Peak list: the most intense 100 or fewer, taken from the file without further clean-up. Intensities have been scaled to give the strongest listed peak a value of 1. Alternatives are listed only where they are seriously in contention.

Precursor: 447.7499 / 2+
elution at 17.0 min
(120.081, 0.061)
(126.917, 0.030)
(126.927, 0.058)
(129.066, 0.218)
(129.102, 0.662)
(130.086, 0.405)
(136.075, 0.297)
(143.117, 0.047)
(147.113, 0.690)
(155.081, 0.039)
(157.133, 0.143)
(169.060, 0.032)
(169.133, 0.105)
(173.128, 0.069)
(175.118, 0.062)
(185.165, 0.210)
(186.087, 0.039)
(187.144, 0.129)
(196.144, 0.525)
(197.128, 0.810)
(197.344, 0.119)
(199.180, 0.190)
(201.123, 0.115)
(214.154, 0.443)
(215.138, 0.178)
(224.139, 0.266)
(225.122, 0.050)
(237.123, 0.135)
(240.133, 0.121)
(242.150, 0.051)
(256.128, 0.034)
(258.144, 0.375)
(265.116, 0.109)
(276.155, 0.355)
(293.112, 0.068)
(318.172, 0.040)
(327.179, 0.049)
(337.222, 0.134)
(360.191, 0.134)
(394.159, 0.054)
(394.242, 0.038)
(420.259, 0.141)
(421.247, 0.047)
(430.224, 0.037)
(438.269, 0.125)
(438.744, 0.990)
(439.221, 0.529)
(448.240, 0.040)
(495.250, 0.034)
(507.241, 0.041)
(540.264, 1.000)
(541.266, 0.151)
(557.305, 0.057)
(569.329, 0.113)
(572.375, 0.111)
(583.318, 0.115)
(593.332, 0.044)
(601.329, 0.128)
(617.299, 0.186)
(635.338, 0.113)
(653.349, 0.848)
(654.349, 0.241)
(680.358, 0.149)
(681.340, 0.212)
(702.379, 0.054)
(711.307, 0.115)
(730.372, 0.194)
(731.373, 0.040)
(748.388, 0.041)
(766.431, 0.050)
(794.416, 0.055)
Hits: {"QILTYEK": 0.99}
Modifications: none | Molecular formula: C41H67N9O13 | Calculated monoisotopic mass: 893.4858 Da | Mass error: -0.7 ppm | Backbone bonds with an ion: 6 of 6 | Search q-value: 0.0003 | Protein match: Spectrin beta chain, non-erythrocytic 1 (SPTBN1, A0A2B4S1X7) | Residues: 647-653 | Protein's organism: Stylophora pistillata | Measured neutral mass: 893.485 Da | Order not fixed by the main ion series: none
Fragment matches: 147.113 y1, 276.155 y2, 439.221 y3, 540.264 y4, 653.349 y5, 327.179 y5(2+), 766.431 y6, 242.150 b2, 748.388 b6, 129.102 y1-18, 130.086 y1-17, 258.144 y2-18, 635.338 y5-18, 318.172 y5-18(2+), 224.139 b2-18, 225.122 b2-17, 337.222 b3-18, 438.269 b4-18, 601.329 b5-18, 730.372 b6-18, 214.154 a2, 438.744 parent-18(2+), 187.144 internal-LT-28, 197.128 internal-LT-18, 215.138 internal-LT, 237.123 internal-TY-28, 265.116 internal-TY, 293.112 internal-YE, 394.159 internal-TYE, 507.241 internal-LTYE, 136.075 immonium Y, 541.266 y4 iso1, 654.349 y5 iso1, 731.373 b6-18 iso1

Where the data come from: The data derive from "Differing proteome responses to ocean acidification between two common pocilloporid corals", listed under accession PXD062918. Taxonomy: Stylophora pistillata. Tissue lysed in 5% SDS buffer with grinding and sonication, reduced (DTT), alkylated (IAA), ethanol-precipitated, digested with trypsin, C18 SPE desalted; label-free LC-MS/MS on Q Exactive HF (P. damicornis) and Orbitrap Fusion Lumos. Experimental condition: material: whole body tissue; treatment: seawater pCO2 ~940 ppm; time: 62 days; medium: seawater at 28 C; method: Q Exactive HF, label-free. The enzyme used for digestion was trypsin. Fragmentation method: HCD.